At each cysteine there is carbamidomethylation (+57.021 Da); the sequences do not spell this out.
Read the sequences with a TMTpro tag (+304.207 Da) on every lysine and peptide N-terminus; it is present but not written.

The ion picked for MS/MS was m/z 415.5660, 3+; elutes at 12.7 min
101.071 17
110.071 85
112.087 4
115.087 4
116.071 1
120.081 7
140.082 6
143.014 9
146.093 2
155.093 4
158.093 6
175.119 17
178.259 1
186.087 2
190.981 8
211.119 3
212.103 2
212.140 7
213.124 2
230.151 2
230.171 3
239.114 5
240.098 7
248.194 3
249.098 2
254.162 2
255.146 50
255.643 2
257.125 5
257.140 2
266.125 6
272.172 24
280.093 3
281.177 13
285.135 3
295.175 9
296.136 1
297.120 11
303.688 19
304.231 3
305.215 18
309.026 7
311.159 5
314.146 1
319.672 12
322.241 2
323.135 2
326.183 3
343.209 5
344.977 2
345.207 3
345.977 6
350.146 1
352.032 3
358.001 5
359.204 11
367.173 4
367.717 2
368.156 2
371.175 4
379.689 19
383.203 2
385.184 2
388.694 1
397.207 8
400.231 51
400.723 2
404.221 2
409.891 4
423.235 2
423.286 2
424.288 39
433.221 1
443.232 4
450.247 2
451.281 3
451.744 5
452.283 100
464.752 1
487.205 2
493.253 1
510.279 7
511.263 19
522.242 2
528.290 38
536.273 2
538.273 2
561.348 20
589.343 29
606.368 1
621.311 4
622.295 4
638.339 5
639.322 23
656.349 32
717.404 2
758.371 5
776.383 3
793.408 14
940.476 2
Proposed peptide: FHQQGAPR (confidence 99%)
Modified residues: only the fixed ones | Elemental formula: C49[13C]7H86N16[15N]2O14 | Theoretical neutral mass: 1243.6746 Da | Share of listed intensity explained: 72% | Bond coverage: 7 of 7 | Protein: Lamin-B1 (Lmnb1, P14733) | Residues: 572-579 | Organism: Mus musculus | Observed mass: 1243.676 Da | Residues the ladder does not order: none
Peaks accounted for:
175.119,y1
272.172,y2
343.209,y3
400.231,y4
528.290,y5
656.349,y6
793.408,y7
397.207,y7++
452.283,b1
589.343,b2
295.175,b2++
717.404,b3
359.204,b3++
423.235,b4++
451.744,b5++
158.093,y1-NH3
254.162,y2-H2O
255.146,y2-NH3
326.183,y3-NH3
383.203,y4-NH3
511.263,y5-NH3
639.322,y6-NH3
776.383,y7-NH3
388.694,y7-NH3++
443.232,b5-NH3++
424.288,a1
561.348,a2
409.891,precursor-NH3+++
186.087,internal QG
257.125,internal QQ
266.125,internal HQ
314.146,internal QQG
385.184,internal QQGA
101.071,imm(Q)
110.071,imm(H)
112.087,imm(R-NH3)
120.081,imm(F)
305.215,whole tag

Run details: This one is from Mus musculus. The digest was prepared with trypsin. The mass spectrometer used was Orbitrap Fusion Lumos, with HCD as the fragmentation method.